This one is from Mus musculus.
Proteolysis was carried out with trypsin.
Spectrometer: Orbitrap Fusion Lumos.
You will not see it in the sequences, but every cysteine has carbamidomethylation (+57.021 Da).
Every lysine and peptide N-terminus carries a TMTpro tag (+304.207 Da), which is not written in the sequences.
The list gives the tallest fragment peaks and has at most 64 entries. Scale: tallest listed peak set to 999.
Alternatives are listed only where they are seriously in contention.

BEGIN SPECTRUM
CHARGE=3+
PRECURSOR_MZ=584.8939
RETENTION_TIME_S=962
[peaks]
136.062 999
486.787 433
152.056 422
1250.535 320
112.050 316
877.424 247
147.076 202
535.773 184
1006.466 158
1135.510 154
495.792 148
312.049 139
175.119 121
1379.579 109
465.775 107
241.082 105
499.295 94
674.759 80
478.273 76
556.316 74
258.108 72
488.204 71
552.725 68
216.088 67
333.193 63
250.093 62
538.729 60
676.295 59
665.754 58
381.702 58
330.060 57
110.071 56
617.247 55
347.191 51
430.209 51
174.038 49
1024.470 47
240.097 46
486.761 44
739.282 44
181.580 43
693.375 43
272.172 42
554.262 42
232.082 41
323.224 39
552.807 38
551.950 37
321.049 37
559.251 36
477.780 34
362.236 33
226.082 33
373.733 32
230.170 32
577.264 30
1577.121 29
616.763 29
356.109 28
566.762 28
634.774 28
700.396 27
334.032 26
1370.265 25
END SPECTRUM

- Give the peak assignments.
  110.07: Imm-H
147.08: y1
258.11: y2-H2O
347.19: b4^2
362.24: b1
381.70: b5-H3PO4^2
488.20: b6^2
499.30: b2
552.73: b7^2
556.32: b3
617.25: b8^2
665.75: b9-H2O^2
674.76: b9^2
693.38: b4
739.28: b10^2
877.42: b6-H3PO4
1006.47: b7-H3PO4
1135.51: b8-H3PO4
1250.54: b9-H3PO4
1379.58: b10-H3PO4

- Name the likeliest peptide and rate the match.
  GHGHS[Phospho]DEEDEEQ
Estimated probability: 99%

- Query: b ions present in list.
  b1, b2, b3, b4, b6, b7, b8, b9 and b10.